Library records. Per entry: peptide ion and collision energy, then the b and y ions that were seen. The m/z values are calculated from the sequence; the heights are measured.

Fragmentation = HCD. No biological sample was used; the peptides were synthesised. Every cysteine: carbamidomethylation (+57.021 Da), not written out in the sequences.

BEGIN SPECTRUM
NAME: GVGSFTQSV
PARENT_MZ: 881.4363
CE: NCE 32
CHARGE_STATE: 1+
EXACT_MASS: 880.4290
"Ion m/z","height [%]","label"
"118.086","58","y1"
"157.097","48","b2"
"205.118","32","y2"
"214.119","42","b3"
"301.151","77","b4"
"333.177","100","y3"
"434.225","81","y4"
"448.219","65","b5"
"549.267","71","b6"
"677.325","48","b7"
"764.357","52","b8"
END SPECTRUM

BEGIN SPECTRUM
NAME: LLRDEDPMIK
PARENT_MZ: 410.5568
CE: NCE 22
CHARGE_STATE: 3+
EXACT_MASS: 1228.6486
"Ion m/z","height [%]","label"
"147.113","10","y1"
"227.175","8","b2"
"244.649","26","y4++"
"249.655","4","b4++"
"260.197","9","y2"
"302.162","2","y5++"
"314.177","4","b5++"
"371.690","39","b6++"
"391.237","6","y3"
"420.217","2","b7++"
"488.290","56","y4"
"498.303","2","b4"
"502.247","55","y8++"
"558.790","100","y9++"
"603.317","4","y5"
"627.346","4","b5"
"742.373","16","b6"
"970.466","5","b8"
END SPECTRUM

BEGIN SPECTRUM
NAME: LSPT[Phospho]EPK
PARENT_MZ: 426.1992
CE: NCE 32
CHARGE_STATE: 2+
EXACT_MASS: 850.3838
"Ion m/z","height [%]","label"
"147.113","15","y1"
"201.123","57","b2"
"244.166","100","y2"
"326.141","99","y5++"
"369.657","8","y6++"
"373.208","6","y3"
"738.307","16","y6"
END SPECTRUM

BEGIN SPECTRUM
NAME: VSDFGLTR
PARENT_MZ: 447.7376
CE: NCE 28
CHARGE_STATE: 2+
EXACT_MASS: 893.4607
"Ion m/z","height [%]","label"
"175.119","3","y1"
"187.108","24","b2"
"276.167","5","y2"
"297.174","2","y5++"
"302.135","12","b3"
"389.251","4","y3"
"446.272","38","y4"
"593.341","49","y5"
"708.367","85","y6"
"795.400","100","y7"
END SPECTRUM

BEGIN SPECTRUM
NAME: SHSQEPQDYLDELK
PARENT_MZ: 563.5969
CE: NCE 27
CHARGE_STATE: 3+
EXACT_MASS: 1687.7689
"Ion m/z","height [%]","label"
"147.113","8","y1"
"225.098","13","b2"
"260.197","9","y2"
"285.119","2","b5++"
"312.130","5","b3"
"333.646","8","b6++"
"389.239","6","y3"
"390.711","6","y6++"
"397.675","8","b7++"
"440.189","15","b4"
"455.188","12","b8++"
"504.266","25","y4"
"536.720","4","b9++"
"560.780","37","y9++"
"569.231","100","b5"
"593.262","4","b10++"
"617.350","42","y5"
"666.284","9","b6"
"715.297","2","b12++"
"780.414","39","y6"
"794.343","6","b7"
"895.441","74","y7"
"909.370","16","b8"
"1023.499","7","y8"
"1072.433","2","b9"
"1120.552","4","y9"
END SPECTRUM

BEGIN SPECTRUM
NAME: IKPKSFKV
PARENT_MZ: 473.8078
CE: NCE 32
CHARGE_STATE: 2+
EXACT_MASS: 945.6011
"Ion m/z","height [%]","label"
"118.086","4","y1"
"242.186","11","b2"
"246.181","8","y2"
"353.218","15","y6++"
"393.250","5","y3"
"417.266","9","y7++"
"480.282","15","y4"
"608.377","6","y5"
"701.434","1","b6"
"705.429","100","y6"
"833.524","5","y7"
END SPECTRUM

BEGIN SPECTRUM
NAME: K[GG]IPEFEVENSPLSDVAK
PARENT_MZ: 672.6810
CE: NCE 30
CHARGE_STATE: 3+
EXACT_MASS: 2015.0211
"Ion m/z","height [%]","label"
"147.113","7","y1"
"218.150","9","y2"
"317.218","7","y3"
"356.229","43","b2"
"365.211","29","y7++"
"408.727","5","y8++"
"429.721","6","b6++"
"432.245","9","y4"
"465.748","3","y9++"
"479.256","3","b7++"
"519.277","17","y5"
"582.325","12","b4"
"632.361","14","y6"
"729.414","100","y7"
"816.446","34","y8"
"830.907","12","y15++"
"858.436","53","b6"
"930.489","49","y9"
"935.465","3","b16++"
"957.504","18","b7"
"1059.532","24","y10"
"1086.547","7","b8"
"1158.600","6","y11"
END SPECTRUM

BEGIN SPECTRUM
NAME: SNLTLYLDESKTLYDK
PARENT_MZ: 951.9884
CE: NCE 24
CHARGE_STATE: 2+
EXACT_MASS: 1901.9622
"Ion m/z","height [%]","label"
"147.113","20","y1"
"202.082","32","b2"
"262.140","28","y2"
"315.166","20","b3"
"416.214","41","b4"
"425.203","28","y3"
"529.298","22","b5"
"538.287","11","y4"
"639.335","21","y5"
"687.843","7","y11++"
"692.361","16","b6"
"744.385","10","y12++"
"767.430","11","y6"
"794.909","37","y13++"
"805.445","12","b7"
"851.451","28","y14++"
"854.462","23","y7"
"878.936","4","b15++"
"908.472","9","y15++"
"920.472","21","b8"
"983.504","24","y8"
"1049.515","6","b9"
"1098.531","56","y9"
"1211.615","61","y10"
"1365.690","6","b12"
"1374.679","100","y11"
"1478.774","10","b13"
"1487.763","36","y12"
"1588.810","20","y13"
"1641.837","8","b14"
"1756.864","13","b15"
END SPECTRUM

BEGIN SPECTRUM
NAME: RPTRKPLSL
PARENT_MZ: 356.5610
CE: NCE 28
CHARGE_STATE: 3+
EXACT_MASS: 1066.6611
"Ion m/z","height [%]","label"
"132.102","75","y1"
"219.134","56","y2"
"254.161","4","b2"
"256.159","7","b4++"
"320.206","31","b5++"
"355.209","6","b3"
"357.237","21","y6++"
"368.732","15","b6++"
"425.275","100","b7++"
"429.271","4","y4"
"456.287","9","y8++"
"468.791","80","b8++"
"511.310","5","b4"
"736.458","2","b6"
"911.567","7","y8"
END SPECTRUM

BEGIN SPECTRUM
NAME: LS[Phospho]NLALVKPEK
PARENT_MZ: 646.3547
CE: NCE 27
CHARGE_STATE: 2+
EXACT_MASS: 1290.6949
"Ion m/z","height [%]","label"
"147.113","17","y1"
"276.155","5","y2"
"281.090","5","b2"
"373.208","82","y3"
"392.750","2","y7++"
"395.133","4","b3"
"449.292","4","y8++"
"501.303","66","y4"
"506.314","7","y9++"
"508.217","4","b4"
"589.813","5","y10++"
"600.372","55","y5"
"713.456","78","y6"
"784.493","100","y7"
"897.577","18","y8"
"1011.620","6","y9"
END SPECTRUM

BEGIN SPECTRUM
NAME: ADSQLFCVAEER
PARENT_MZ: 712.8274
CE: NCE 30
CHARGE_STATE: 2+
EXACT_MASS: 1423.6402
"Ion m/z","height [%]","label"
"175.119","9","y1"
"187.071","11","b2"
"274.103","3","b3"
"304.162","9","y2"
"402.162","9","b4"
"433.204","9","y3"
"504.241","23","y4"
"515.246","9","b5"
"603.310","16","y5"
"662.314","3","b6"
"763.340","56","y6"
"910.409","100","y7"
"1023.493","47","y8"
"1151.551","4","y9"
"1238.583","5","y10"
END SPECTRUM

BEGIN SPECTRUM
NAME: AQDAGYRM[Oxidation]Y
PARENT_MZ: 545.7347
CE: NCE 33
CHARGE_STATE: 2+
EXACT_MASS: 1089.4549
"Ion m/z","height [%]","label"
"182.081","4","y1"
"200.103","56","b2"
"315.130","33","b3"
"329.117","4","y2"
"386.167","1","b4"
"388.673","1","y6++"
"485.218","10","y3"
"648.281","10","y4"
"705.302","47","y5"
"762.353","2","b7"
"776.340","47","y6"
"891.367","100","y7"
END SPECTRUM

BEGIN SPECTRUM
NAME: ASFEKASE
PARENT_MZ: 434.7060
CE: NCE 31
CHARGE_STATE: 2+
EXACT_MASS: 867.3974
"Ion m/z","height [%]","label"
"148.060","29","y1"
"159.076","41","b2"
"235.092","11","y2"
"355.671","11","y6++"
"434.225","67","y4"
"563.267","100","y5"
"710.336","46","y6"
"797.368","14","y7"
END SPECTRUM

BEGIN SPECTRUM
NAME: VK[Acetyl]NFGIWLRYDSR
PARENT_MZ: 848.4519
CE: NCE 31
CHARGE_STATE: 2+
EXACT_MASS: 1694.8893
"Ion m/z","height [%]","label"
"175.119","6","y1"
"262.151","100","y2"
"270.181","9","b2"
"377.178","1","y3"
"384.224","5","b3"
"540.241","2","y4"
"656.844","2","y10++"
"713.865","3","y11++"
"798.918","3","y12++"
"1165.611","2","y9"
"1434.753","69","b11"
"1521.785","2","b12"
END SPECTRUM